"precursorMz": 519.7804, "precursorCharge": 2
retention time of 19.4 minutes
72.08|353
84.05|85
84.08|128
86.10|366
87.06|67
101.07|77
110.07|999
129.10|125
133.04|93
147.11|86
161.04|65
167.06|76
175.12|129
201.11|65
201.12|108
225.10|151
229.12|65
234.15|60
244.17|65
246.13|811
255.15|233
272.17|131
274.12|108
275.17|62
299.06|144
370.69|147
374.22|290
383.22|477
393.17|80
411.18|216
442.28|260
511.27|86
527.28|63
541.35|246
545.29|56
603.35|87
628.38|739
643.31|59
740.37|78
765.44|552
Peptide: C[Carbamidomethyl]IHSVGLPR (99%)
Mods: carbamidomethylation on C1
Theoretical neutral mass: 1037.5440 Da
Mass error: +2.1 ppm
Share of listed intensity explained: 78%
Neutral mass: 1037.546 Da
Matched peaks:
mz,ion
72.08,imm V
86.10,imm L/I
110.07,imm H
133.04,a1
175.12,y1
225.10,HS internal
246.13,a2
255.15,y2-NH3
272.17,y2
274.12,b2
374.22,y7-H2O²⁺
383.22,y7²⁺
393.17,b3-H2O
411.18,b3
442.28,y4
511.27,parent-NH3²⁺
541.35,y5
628.38,y6
765.44,y7

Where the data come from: The enzyme used for digestion was trypsin. Which fragmentation method? HCD.